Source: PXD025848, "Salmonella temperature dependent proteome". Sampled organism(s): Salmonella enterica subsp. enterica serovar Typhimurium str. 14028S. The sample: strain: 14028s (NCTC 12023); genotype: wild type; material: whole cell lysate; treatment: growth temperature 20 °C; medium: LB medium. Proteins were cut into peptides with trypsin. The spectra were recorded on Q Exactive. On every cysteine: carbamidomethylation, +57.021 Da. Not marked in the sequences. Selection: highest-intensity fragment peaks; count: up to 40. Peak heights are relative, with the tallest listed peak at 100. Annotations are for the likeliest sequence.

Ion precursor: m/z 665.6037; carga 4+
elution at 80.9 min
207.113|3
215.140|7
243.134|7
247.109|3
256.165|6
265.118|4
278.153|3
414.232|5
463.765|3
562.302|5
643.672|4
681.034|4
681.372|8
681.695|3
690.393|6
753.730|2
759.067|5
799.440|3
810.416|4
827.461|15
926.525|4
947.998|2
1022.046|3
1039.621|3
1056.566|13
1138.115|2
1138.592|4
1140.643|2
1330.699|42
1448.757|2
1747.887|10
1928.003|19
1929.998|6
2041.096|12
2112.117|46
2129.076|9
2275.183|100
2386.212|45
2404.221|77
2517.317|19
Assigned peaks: 215.140: IT internal; 243.134: IE internal; 256.165: b3; 278.153: y2; 414.232: y7^2; 463.765: y8^2; 562.302: y5; 681.034: y18^3; 681.372: y18^3 M+1; 690.393: y6; 759.067: y20^3; 799.440: y14^2; 827.461: y7; 926.525: y8; 1056.566: y19^2; 1928.003: y17; 2041.096: y18; 2112.117: y19; 2275.183: y20; 2386.212: y21-H2O; 2404.221: y21; 2517.317: y22
Peptide call: AAIEYAITNDRDSVTLVHKGNIMK
Estimated probability: 0.50
Not ruled out: AALEYAITNDRDSVTLVHKGNIMK (prob. 0.50)